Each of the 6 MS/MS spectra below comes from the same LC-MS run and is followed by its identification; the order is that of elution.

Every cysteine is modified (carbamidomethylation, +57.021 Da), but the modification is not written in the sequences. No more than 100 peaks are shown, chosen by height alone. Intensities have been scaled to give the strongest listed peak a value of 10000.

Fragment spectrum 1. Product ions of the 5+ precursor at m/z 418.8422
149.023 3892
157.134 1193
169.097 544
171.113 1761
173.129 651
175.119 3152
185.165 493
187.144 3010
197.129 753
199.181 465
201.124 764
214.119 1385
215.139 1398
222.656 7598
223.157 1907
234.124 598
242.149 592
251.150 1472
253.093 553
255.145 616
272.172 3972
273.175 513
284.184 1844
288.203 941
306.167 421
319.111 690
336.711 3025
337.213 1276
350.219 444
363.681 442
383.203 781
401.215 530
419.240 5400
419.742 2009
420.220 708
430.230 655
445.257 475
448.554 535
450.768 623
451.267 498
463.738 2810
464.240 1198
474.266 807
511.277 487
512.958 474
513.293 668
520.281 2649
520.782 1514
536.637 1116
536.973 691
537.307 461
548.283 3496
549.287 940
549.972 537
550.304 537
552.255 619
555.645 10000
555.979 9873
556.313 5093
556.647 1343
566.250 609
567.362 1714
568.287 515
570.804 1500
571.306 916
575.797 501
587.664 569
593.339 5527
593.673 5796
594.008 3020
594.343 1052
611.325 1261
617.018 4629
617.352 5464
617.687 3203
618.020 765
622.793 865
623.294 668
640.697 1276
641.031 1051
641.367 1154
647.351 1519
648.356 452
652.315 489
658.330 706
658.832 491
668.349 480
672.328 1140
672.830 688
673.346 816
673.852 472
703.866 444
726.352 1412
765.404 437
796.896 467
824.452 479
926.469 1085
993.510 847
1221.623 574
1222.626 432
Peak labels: b2+ 171.11, y1+ 175.12, internal AAA 214.12, y3++ 222.66, y3++ isotope 223.16, b3+ 242.15, y5++ 336.71, y5++ isotope 337.21, y7++ 450.77, y7++ isotope 451.27, y12+++ 512.96, y12+++ isotope 513.29, y13+++ 536.64, y13+++ isotope 536.97, y13+++ 2nd isotope 537.31, y14+++ 555.65, y14+++ isotope 555.98, y14+++ 2nd isotope 556.31, y14+++ 3rd isotope 556.65, y15+++ 593.34, y15+++ isotope 593.67, y15+++ 2nd isotope 594.01, y15+++ 3rd isotope 594.34, y16+++ 617.02, y16+++ isotope 617.35, y16+++ 2nd isotope 617.69, y16+++ 3rd isotope 618.02, y17+++ 640.70, y17+++ isotope 641.03, y17+++ 2nd isotope 641.37, y14-NH3++ 824.45
Likeliest peptide: VAAALGATRHEIIDLDLRR
ID confidence: 99%
Intensity explained: 53%
Residues whose order the peaks leave open: V1-A2, T8-I12, I13-D14, L15-D16, L17-R18
Further peaks fit a co-eluting peptide: LTLSIDHGELR/3 at m/z 418.57, with b2+ 215.14, y2+ 288.20, y4+ 474.27, y5+ 611.33, y6+ 726.35, y8+ 926.47

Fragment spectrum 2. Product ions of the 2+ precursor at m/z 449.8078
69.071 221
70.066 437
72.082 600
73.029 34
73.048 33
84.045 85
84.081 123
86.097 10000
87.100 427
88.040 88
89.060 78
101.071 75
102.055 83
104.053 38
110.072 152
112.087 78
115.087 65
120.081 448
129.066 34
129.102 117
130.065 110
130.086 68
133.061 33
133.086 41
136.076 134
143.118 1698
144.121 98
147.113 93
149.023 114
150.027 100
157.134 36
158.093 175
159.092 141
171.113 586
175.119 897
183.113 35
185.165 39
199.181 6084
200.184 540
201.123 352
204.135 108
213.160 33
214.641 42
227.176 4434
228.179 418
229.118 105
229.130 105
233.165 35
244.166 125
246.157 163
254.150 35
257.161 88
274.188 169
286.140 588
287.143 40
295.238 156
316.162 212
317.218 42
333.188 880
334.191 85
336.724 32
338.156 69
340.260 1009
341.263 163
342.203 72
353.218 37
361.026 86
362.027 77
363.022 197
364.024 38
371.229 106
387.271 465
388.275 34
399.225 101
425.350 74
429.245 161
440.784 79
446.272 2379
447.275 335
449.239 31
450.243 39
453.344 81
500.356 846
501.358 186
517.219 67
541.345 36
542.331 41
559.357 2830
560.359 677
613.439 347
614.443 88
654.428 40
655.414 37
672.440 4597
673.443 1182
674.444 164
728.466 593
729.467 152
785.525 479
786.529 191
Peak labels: L/I immonium 86.10, L/I immonium isotope 87.10, R-NH3 immonium 112.09, y1-NH3+ 158.09, y1+ 175.12, internal LS-H2O 183.11, a2+ 199.18, a2+ isotope 200.18, internal LS 201.12, b2+ 227.18, b2+ isotope 228.18, y2-NH3+ 229.13, y2+ 246.16, y3-NH3+ 316.16, y3+ 333.19, y3+ isotope 334.19, y6++ 336.72, b3+ 340.26, b3+ isotope 341.26, a4+ 425.35, y4-NH3+ 429.25, y4+ 446.27, y4+ isotope 447.28, b4+ 453.34, y5-H2O+ 541.35, y5-NH3+ 542.33, y5+ 559.36, y5+ isotope 560.36, y6-H2O+ 654.43, y6-NH3+ 655.41, y6+ 672.44, y6+ isotope 673.44, y6+ 2nd isotope 674.44, y7+ 785.53, y7+ isotope 786.53
Likeliest peptide: ILLLLSAR
ID confidence: 99%
Intensity explained: 78%
Residues whose order the peaks leave open: none

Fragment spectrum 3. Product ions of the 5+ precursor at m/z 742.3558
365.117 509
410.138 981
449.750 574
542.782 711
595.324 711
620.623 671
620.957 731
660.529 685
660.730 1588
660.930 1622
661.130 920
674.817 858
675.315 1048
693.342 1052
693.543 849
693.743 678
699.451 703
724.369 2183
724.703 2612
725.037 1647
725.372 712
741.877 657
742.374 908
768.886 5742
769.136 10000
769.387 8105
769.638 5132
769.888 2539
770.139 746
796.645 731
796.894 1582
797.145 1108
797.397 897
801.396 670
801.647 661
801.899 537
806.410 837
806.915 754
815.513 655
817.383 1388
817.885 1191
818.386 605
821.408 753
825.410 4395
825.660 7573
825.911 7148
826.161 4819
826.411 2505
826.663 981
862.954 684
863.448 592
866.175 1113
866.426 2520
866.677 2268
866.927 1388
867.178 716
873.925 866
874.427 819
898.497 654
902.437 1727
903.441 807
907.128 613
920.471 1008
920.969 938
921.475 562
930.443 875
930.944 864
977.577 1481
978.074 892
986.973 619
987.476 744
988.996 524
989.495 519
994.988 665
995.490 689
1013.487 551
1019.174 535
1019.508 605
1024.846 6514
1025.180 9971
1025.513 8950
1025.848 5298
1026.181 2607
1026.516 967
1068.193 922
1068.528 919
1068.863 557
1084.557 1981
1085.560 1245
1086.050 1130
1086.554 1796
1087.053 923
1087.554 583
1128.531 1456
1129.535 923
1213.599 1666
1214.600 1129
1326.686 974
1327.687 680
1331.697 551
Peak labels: b3+ 410.14, y7++ 449.75, y9++ 542.78, y5+ 595.32, y28^5 660.53, y28^5 isotope 660.73, y28^5 2nd isotope 660.93, y28^5 3rd isotope 661.13, y19+++ 724.37, y19+++ isotope 724.70, y19+++ 2nd isotope 725.04, y19+++ 3rd isotope 725.37, y13-NH3++ 769.39, y13-NH3++ isotope 769.89, y14++ 806.41, y14++ isotope 806.92, y15++ 862.95, y15++ isotope 863.45, y7+ 898.50, y16++ 920.47, y16++ isotope 920.97, y16++ 2nd isotope 921.48, y17++ 989.00, y17++ isotope 989.50, y26+++ 1024.85, y26+++ isotope 1025.18, y26+++ 2nd isotope 1025.51, y26+++ 3rd isotope 1025.85, y9+ 1084.56, y9+ isotope 1085.56, y10+ 1213.60, y10+ isotope 1214.60, y11+ 1326.69, y11+ isotope 1327.69
Likeliest peptide: DMYPEPQEYRVEPPHDLGDILEGEFRPGFFK
ID confidence: 99%
Intensity explained: 41%
Residues whose order the peaks leave open: D1-Y3, P4-E5, P6-E12, G18-I20, G23-E24, F25-R26, P27-K31

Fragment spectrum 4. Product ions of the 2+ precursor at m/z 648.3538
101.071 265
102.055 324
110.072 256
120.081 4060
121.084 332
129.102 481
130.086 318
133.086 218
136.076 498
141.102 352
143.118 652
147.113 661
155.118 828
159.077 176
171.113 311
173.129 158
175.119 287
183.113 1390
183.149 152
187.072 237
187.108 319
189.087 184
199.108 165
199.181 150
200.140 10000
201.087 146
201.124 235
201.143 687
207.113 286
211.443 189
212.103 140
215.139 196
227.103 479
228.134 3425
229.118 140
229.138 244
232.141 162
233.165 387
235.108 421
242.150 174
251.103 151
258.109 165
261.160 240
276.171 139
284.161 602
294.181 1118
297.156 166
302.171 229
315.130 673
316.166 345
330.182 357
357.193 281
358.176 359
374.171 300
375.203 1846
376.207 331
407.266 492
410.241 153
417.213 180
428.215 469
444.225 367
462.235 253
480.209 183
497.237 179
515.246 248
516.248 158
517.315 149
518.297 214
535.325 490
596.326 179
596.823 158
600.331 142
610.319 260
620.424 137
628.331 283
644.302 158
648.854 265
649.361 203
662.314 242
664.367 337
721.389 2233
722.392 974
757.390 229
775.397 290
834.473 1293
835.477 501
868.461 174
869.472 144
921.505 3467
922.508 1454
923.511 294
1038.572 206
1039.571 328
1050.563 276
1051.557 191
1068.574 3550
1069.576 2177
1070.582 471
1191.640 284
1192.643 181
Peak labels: Q immonium 101.07, E immonium 102.06, F immonium 120.08, F immonium isotope 121.08, y1-H2O+ 129.10, y1-NH3+ 130.09, internal LG-CO 143.12, y1+ 147.11, internal GE-CO 159.08, internal LG 171.11, internal SL-CO 173.13, internal SL-H2O 183.11, internal GE 187.07, a2+ 200.14, internal SL 201.12, a2+ isotope 201.14, internal FS-CO 207.11, b2+ 228.13, b2+ isotope 229.14, internal LF-CO 233.17, internal FS 235.11, internal QI 242.15, internal EQ 258.11, internal LF 261.16, y2-H2O+ 276.17, y2+ 294.18, internal GEQ 315.13, b3-H2O+ 357.19, b3-NH3+ 358.18, b3+ 375.20, b3+ isotope 376.21, y3+ 407.27, internal LGEQ 428.22, b4-H2O+ 444.23, b4+ 462.24, y4-H2O+ 517.32, y4-NH3+ 518.30, y4+ 535.33, y5+ 664.37, y6+ 721.39, y6+ isotope 722.39, y7+ 834.47, y7+ isotope 835.48, y8+ 921.51, y8+ isotope 922.51, y8+ 2nd isotope 923.51, y9-H2O+ 1050.56, y9+ 1068.57, y9+ isotope 1069.58, y9+ 2nd isotope 1070.58
Likeliest peptide: NLFSLGEQIFK
ID confidence: 99%
Intensity explained: 80%
Residues whose order the peaks leave open: N1-L2

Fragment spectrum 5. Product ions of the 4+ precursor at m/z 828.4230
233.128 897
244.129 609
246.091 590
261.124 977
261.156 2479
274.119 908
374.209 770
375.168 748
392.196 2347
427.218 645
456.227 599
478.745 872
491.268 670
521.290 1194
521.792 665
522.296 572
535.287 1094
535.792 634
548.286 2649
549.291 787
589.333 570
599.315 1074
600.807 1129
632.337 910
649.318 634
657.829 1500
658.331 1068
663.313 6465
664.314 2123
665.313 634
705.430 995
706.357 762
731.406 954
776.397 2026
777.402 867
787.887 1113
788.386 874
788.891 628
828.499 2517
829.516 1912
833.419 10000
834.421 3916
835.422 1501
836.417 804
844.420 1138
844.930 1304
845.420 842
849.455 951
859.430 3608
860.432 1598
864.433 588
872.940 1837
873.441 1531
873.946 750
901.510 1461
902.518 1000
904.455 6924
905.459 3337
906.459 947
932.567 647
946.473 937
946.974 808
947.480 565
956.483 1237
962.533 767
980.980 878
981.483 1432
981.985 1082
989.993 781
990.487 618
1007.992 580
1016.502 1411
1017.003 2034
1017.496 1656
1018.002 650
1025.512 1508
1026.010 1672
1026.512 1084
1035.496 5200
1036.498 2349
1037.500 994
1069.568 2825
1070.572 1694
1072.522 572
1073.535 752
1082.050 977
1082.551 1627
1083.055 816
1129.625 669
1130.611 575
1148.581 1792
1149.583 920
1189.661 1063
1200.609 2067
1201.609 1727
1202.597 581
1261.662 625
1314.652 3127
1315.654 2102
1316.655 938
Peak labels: internal PY-CO 233.13, y2-NH3+ 244.13, internal MN 246.09, internal PY 261.12, y2+ 261.16, internal PYL 374.21, y3-NH3+ 375.17, y3+ 392.20, internal PLMN 456.23, b8++ 478.75, y4+ 491.27, b9++ 535.29, b9++ isotope 535.79, y5+ 548.29, y5+ isotope 549.29, b10++ 600.81, b11-NH3++ 649.32, b11++ 657.83, b11++ isotope 658.33, y6+ 663.31, y6+ isotope 664.31, y6+ 2nd isotope 665.31, b12++ 706.36, y7+ 776.40, y7+ isotope 777.40, b13++ 787.89, b13++ isotope 788.39, b13++ 2nd isotope 788.89, y8+ 833.42, y8+ isotope 834.42, y8+ 2nd isotope 835.42, b7+ 859.43, b7+ isotope 860.43, b15-NH3++ 864.43, b15++ 872.94, b15++ isotope 873.44, b15++ 2nd isotope 873.95, y9+ 904.46, y9+ isotope 905.46, y9+ 2nd isotope 906.46, b16++ 946.47, b16++ isotope 946.97, b16++ 2nd isotope 947.48, b8+ 956.48, b17-H2O++ 980.98, b17-NH3++ 981.48, b17-NH3++ isotope 981.99, b17++ 989.99, b17++ isotope 990.49, b18-H2O++ 1016.50, b18-NH3++ 1017.00, b18-NH3++ isotope 1017.50, b18-NH3++ 2nd isotope 1018.00, b18++ 1025.51, b18++ isotope 1026.01, b18++ 2nd isotope 1026.51, y10+ 1035.50, y10+ isotope 1036.50, y10+ 2nd isotope 1037.50, b9+ 1069.57, b9+ isotope 1070.57, b19-NH3++ 1073.54, b19++ 1082.05, b19++ isotope 1082.55, b19++ 2nd isotope 1083.06, y11+ 1148.58, y11+ isotope 1149.58, b10+ 1200.61, b10+ isotope 1201.61, y12+ 1261.66, b11+ 1314.65, b11+ isotope 1315.65, b11+ 2nd isotope 1316.66
Likeliest peptide: IETRFPDPLMNPYLGFSALLMAGLDGVMNK
ID confidence: 99%
Intensity explained: 83%
Residues whose order the peaks leave open: I1-D7, L14-G15, N29-K30

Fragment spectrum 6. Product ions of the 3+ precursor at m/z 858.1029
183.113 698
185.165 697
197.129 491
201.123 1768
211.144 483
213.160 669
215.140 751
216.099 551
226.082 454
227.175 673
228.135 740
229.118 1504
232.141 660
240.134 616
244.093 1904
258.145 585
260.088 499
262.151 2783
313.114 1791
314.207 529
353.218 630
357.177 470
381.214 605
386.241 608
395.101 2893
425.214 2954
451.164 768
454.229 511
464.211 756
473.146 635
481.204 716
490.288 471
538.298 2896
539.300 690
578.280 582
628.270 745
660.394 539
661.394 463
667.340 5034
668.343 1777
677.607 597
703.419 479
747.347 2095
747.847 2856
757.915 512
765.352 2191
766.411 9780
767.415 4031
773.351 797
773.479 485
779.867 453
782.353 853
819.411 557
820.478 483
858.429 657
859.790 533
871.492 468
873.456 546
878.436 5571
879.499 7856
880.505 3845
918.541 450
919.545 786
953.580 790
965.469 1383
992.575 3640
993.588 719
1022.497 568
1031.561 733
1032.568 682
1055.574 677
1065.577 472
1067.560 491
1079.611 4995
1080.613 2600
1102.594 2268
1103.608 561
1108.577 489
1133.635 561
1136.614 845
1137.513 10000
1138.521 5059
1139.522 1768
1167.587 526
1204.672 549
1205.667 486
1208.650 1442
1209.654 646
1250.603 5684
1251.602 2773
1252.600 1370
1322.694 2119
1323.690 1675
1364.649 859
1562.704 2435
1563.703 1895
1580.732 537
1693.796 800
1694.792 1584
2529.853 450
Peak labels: a2+ 183.11, internal IV-CO 185.17, internal VP 197.13, internal IS 201.12, internal IV 213.16, internal NE-CO 216.10, internal NE-H2O 226.08, internal LI 227.18, internal IN 228.14, internal DI 229.12, internal ISG-H2O 240.13, internal NE 244.09, internal ISG 258.15, internal SGD 260.09, y2+ 262.15, internal SLI 314.21, internal INE 357.18, y3+ 425.21, y4+ 538.30, y4+ isotope 539.30, y5+ 667.34, y5+ isotope 668.34, b14++ 747.35, b14++ isotope 747.85, b7+ 765.35, y6+ 766.41, y6+ isotope 767.42, b15-NH3++ 782.35, b8+ 878.44, y7+ 879.50, y7+ isotope 880.51, b9+ 965.47, y8+ 992.58, y8+ isotope 993.59, b10+ 1022.50, y9+ 1079.61, y9+ isotope 1080.61, b11+ 1137.51, b11+ isotope 1138.52, b11+ 2nd isotope 1139.52, y10+ 1208.65, y10+ isotope 1209.65, b12+ 1250.60, b12+ isotope 1251.60, b12+ 2nd isotope 1252.60, y11+ 1322.69, y11+ isotope 1323.69, b13+ 1364.65, b15-H2O+ 1562.70, b15-H2O+ isotope 1563.70, b15+ 1580.73, b16+ 1693.80, b16+ isotope 1694.79
Likeliest peptide: [Gln->pyro-Glu]-QVPDRADISGDINESLIVELYSR
ID confidence: 99%
Intensity explained: 79%
Residues whose order the peaks leave open: Q1-D7, S22-R23

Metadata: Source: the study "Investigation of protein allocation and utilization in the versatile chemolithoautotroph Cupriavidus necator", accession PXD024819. This sample is of Cupriavidus necator H16 origin. Sample details: strain: H16 (DSM 428); genome: GCA_000009285.2; material: whole cells; setting: chemostat steady state; medium: minimal medium, ammonium limitation (fructose carbon source); dilution rate: 0.25 per hour. The proteins had been digested by trypsin. For these measurements the instrument was Q Exactive HF and fragmentation was done by HCD.